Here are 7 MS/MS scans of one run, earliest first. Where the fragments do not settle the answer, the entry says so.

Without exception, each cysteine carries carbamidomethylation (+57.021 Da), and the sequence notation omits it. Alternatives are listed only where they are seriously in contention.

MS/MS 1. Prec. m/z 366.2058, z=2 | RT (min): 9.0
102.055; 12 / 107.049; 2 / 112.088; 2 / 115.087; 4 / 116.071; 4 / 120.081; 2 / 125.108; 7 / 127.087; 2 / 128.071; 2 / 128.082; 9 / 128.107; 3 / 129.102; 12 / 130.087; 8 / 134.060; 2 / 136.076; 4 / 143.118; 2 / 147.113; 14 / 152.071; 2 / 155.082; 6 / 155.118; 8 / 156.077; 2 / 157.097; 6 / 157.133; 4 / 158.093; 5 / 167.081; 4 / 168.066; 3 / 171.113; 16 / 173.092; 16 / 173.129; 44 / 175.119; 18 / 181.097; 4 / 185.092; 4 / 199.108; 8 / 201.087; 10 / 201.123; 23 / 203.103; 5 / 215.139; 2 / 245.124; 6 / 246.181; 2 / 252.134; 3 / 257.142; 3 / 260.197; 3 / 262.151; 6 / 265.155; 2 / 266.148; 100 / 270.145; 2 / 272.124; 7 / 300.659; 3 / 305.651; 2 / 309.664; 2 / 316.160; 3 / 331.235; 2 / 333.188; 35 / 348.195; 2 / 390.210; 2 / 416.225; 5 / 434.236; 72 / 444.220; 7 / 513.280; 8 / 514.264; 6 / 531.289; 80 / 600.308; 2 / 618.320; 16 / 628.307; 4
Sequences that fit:
* LSPTASR | 98%
Chemical formula: C30H54N10O11
Calculated mass: 730.3974 Da
Precursor mass error: -0.4 ppm
What each peak is: 175.119 (y1); 262.151 (y2); 333.188 (y3); 434.236 (y4); 531.289 (y5); 266.148 (y5++); 618.320 (y6); 309.664 (y6++); 201.123 (b2); 158.093 (y1-NH3); 245.124 (y2-NH3); 316.160 (y3-NH3); 416.225 (y4-H2O); 513.280 (y5-H2O); 514.264 (y5-NH3); 257.142 (y5-H2O++); 600.308 (y6-H2O); 300.659 (y6-H2O++); 173.129 (a2); 155.082 (internal TA-H2O); 157.097 (internal SP-CO); 167.081 (internal SP-H2O); 171.113 (internal PT-CO); 173.092 (internal TA); 181.097 (internal PT-H2O); 185.092 (internal SP); 199.108 (internal PT); 252.134 (internal PTA-H2O); 270.145 (internal PTA); 112.088 (imm(R-NH3))

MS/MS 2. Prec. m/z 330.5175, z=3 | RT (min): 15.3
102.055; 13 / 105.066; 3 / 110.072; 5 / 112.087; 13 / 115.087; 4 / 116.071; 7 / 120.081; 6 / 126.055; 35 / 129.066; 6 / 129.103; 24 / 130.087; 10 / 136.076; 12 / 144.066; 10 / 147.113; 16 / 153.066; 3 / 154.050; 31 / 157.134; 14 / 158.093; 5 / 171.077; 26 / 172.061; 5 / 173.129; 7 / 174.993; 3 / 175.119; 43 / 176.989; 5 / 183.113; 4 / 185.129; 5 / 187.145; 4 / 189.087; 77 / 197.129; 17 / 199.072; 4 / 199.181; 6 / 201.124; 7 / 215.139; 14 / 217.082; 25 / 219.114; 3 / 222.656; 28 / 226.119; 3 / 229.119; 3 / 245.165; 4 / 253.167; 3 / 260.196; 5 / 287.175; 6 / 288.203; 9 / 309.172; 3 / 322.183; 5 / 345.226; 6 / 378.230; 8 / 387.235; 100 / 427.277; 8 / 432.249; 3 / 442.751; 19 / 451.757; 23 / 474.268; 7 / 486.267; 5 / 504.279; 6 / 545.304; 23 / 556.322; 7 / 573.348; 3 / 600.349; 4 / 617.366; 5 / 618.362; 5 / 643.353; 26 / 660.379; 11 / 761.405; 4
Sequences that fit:
* SEISELRR | 95%
Chemical formula: C40H72N14O15
Calculated mass: 988.5302 Da
Precursor mass error: +0.5 ppm
What each peak is: 175.119 (y1); 222.656 (y3++); 573.348 (y4); 287.175 (y4++); 660.379 (y5); 387.235 (y6++); 451.757 (y7++); 217.082 (b2); 158.093 (y1-NH3); 427.277 (y3-NH3); 556.322 (y4-NH3); 643.353 (y5-NH3); 322.183 (y5-NH3++); 378.230 (y6-H2O++); 442.751 (y7-H2O++); 199.072 (b2-H2O); 189.087 (a2); 173.129 (internal IS-CO); 183.113 (internal IS-H2O); 201.124 (internal IS); 486.267 (internal SELR); 102.055 (imm(E)); 112.087 (imm(R-NH3))

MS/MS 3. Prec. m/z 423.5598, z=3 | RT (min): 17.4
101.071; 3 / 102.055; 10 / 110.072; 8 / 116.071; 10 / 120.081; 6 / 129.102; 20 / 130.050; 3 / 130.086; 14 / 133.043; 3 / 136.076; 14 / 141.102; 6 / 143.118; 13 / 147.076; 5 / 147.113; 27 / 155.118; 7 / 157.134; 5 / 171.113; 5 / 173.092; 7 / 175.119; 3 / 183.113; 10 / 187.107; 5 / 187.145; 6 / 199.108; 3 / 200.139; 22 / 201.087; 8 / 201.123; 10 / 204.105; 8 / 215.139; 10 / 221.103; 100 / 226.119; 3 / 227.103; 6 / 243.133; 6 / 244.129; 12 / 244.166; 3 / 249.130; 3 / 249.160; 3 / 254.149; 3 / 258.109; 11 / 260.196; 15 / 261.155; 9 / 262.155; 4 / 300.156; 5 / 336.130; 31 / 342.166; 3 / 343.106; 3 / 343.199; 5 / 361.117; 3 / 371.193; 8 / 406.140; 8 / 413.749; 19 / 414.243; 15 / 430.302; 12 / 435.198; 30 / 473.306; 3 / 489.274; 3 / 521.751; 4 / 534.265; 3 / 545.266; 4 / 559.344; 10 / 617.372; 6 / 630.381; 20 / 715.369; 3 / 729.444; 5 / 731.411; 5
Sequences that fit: unknown

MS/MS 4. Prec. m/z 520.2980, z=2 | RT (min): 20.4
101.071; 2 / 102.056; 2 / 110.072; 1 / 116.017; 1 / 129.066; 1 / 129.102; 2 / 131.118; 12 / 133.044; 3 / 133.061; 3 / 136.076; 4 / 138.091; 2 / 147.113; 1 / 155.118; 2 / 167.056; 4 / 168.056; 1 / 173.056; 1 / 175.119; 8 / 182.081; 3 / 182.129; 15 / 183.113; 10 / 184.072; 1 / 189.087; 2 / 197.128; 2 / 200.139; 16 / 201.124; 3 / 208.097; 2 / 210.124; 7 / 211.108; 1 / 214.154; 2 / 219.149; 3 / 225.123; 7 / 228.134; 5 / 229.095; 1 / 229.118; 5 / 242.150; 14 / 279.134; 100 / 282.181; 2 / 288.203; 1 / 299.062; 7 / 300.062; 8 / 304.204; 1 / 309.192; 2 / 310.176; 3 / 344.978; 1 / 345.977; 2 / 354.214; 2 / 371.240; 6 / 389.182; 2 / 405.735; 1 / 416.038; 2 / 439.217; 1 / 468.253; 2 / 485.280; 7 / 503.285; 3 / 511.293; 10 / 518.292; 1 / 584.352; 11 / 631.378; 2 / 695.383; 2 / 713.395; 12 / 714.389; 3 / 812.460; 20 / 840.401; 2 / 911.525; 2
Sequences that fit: unknown

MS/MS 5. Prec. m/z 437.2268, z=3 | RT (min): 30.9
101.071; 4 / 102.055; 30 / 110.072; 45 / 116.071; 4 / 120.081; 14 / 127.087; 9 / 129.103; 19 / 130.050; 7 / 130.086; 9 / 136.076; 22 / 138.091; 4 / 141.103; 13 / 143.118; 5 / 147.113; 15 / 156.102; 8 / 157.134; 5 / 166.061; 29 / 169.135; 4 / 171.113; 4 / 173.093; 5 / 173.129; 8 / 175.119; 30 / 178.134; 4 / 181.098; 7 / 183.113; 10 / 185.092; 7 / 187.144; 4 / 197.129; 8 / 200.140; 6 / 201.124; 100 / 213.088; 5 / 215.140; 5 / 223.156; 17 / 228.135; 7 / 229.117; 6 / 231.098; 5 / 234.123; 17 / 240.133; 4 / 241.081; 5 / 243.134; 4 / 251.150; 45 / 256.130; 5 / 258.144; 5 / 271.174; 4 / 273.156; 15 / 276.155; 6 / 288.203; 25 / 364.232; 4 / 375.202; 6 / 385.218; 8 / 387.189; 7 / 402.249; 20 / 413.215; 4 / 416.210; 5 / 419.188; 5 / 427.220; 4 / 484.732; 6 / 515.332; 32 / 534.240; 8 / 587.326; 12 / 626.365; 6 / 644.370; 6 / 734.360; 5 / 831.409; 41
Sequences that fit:
* DLLHPSLEEEK | 95%
Chemical formula: C57H92N14O21
Calculated mass: 1308.6561 Da
Precursor mass error: +1.8 ppm
What each peak is: 147.113 (y1); 276.155 (y2); 534.240 (y4); 734.360 (y6); 831.409 (y7); 416.210 (y7++); 484.732 (y8++); 229.117 (b2); 240.133 (b4++); 129.103 (y1-H2O); 130.086 (y1-NH3); 258.144 (y2-H2O); 387.189 (y3-H2O); 201.124 (a2); 364.232 (internal LLH); 427.220 (internal PSLE); 102.055 (imm(E)); 110.072 (imm(H))

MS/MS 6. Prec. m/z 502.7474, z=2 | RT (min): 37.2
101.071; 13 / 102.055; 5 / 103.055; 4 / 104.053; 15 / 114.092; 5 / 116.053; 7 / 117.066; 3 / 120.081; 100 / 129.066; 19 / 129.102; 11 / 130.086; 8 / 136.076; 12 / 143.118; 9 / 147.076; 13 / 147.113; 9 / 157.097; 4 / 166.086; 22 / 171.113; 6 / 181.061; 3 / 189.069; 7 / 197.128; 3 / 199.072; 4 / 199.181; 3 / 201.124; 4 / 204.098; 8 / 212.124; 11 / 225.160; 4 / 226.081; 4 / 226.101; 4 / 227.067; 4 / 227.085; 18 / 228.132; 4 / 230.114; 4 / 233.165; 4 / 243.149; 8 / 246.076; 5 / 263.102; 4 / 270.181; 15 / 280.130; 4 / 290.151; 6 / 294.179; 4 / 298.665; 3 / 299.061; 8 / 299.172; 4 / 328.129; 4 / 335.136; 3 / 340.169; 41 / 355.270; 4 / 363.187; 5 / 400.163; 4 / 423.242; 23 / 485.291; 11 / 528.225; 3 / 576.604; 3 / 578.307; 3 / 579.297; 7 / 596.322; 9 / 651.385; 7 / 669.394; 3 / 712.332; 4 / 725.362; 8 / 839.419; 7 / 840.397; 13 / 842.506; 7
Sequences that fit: unassigned

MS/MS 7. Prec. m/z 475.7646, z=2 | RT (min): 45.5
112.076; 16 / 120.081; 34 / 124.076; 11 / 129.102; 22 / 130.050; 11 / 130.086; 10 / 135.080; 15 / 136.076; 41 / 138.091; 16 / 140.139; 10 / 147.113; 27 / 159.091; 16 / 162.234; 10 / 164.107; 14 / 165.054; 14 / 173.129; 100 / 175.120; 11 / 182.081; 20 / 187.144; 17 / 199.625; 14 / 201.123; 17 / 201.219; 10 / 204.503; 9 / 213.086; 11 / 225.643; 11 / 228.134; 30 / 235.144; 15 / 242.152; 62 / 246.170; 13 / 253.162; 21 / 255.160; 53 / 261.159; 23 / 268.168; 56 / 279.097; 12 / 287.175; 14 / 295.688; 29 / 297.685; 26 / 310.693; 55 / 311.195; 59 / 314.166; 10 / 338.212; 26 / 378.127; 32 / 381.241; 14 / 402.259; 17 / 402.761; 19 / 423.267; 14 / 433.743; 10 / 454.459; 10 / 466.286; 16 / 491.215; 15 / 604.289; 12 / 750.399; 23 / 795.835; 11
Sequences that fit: unknown

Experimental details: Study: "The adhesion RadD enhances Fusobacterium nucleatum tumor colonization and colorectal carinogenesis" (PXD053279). The sample under study is from Homo sapiens. The sample: strain: HCT116 (prey membrane proteins); material: streptavidin pull-down eluate; genotype: wild type F. nucleatum bait; treatment: bait: biotinylated F. nucleatum membrane proteins. Digestion: trypsin. Setup: Q Exactive HF, HCD.